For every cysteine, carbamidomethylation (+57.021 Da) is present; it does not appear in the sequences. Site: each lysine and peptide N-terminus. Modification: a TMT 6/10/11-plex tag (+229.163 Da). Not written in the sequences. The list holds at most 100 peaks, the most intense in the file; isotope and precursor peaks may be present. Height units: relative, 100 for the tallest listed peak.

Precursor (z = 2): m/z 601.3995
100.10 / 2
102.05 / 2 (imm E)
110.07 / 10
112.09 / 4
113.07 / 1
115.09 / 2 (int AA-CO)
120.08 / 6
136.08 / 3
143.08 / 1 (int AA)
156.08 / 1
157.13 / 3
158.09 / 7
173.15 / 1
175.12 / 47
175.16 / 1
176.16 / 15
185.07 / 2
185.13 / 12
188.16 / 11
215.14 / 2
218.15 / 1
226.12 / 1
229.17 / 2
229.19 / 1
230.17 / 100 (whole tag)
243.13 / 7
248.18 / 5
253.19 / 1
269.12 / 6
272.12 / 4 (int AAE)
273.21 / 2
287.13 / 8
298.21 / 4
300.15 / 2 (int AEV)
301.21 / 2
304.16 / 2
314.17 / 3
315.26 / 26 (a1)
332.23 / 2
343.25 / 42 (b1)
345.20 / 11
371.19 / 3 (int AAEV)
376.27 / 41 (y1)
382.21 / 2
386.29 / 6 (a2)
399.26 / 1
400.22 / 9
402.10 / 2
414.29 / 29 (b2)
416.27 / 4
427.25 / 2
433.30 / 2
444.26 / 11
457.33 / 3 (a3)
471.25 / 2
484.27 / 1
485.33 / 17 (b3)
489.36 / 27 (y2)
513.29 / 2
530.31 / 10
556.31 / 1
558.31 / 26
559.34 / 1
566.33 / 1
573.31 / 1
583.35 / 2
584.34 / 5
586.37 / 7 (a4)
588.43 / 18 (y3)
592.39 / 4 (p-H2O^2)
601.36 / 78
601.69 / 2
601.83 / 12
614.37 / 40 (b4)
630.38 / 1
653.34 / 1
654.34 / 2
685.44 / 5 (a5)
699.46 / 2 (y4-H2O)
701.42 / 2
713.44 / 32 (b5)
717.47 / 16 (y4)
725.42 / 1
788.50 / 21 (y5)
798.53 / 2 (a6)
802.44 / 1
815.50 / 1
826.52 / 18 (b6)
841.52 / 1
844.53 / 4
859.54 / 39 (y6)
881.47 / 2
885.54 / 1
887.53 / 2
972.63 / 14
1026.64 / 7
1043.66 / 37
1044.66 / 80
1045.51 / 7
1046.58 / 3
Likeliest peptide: LAAEVLK
Certainty: 99%
Modifications: only the fixed ones | Share of listed intensity explained: 49% | From protein: DNA mismatch repair protein MSH2 (NEMVEDRAFT_v1g188431, A7SD83) | Protein's organism: Nematostella vectensis | Observed mass: 1200.784 Da | Order not fixed by the main ion series: none

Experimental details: The origin of the sample is Nematostella vectensis. Sample details: material: decellularized mesoglea (extracellular matrix). Protease used: trypsin. Mass spectrometer: Q Exactive.